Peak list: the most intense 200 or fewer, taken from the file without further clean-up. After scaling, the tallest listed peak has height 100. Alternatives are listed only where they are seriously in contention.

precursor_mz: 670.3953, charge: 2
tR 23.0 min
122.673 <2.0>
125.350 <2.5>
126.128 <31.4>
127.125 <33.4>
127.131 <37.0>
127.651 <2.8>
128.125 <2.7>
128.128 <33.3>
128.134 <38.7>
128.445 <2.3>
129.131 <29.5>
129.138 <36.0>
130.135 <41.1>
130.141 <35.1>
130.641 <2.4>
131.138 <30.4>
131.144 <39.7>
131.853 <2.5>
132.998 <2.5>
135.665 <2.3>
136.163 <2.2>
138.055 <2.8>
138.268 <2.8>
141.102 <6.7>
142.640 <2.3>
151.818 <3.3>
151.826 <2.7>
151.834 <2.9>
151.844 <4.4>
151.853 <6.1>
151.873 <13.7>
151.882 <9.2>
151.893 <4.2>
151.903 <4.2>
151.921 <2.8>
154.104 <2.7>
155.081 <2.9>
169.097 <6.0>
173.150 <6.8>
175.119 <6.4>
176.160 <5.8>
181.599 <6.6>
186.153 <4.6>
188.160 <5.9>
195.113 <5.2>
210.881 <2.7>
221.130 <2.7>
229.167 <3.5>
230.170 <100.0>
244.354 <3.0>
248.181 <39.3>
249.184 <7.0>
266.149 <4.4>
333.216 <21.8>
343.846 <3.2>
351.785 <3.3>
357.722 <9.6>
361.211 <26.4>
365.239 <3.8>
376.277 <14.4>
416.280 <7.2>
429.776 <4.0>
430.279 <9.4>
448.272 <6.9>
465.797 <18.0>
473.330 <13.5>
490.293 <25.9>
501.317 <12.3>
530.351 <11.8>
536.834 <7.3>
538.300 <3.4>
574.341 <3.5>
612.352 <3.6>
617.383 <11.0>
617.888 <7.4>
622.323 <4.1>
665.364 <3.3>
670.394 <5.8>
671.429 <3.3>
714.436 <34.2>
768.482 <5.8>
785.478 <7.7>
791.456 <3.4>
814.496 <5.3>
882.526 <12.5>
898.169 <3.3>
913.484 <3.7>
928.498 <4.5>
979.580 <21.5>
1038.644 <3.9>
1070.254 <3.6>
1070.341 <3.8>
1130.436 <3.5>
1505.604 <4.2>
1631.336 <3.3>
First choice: [+229.1629]-MPPAPSGPK[+229.1629]
Assignment confidence: 99%
Mods: a TMT 6/10/11-plex tag on the N-terminus and a TMT 6/10/11-plex tag on K9
Monoisotopic mass: 1338.7735 Da
Explained intensity: 67%
Backbone bonds with an ion: 8 of 8
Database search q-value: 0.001
Protein: Protein piccolo (Pclo, Q9JKS6)
Location: 1076-1084
Organism: Rattus norvegicus
Order not fixed by the main ion series: none
Peak labels: 126.13: reporter; 127.13: reporter; 127.13: reporter; 128.13: reporter; 128.13: reporter; 128.13: reporter; 129.13: reporter; 129.14: reporter; 130.14: reporter; 130.14: reporter; 131.14: reporter; 131.14: reporter; 230.17: cleaved tag; 266.15: PPA internal; 333.22: a1; 357.72: y5++; 361.21: b1; 376.28: y1; 473.33: y2; 490.29: y8++; 530.35: y3; 617.38: y4; 670.39: prec++; 714.44: y5; 785.48: y6; 882.53: y7; 979.58: y8

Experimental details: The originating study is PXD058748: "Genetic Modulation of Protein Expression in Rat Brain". Organism of origin: Rattus norvegicus. Experimental condition: material: whole brain. The peptides come from proteins digested with trypsin. Peptides were fragmented with HCD and the spectra were recorded on Orbitrap Fusion.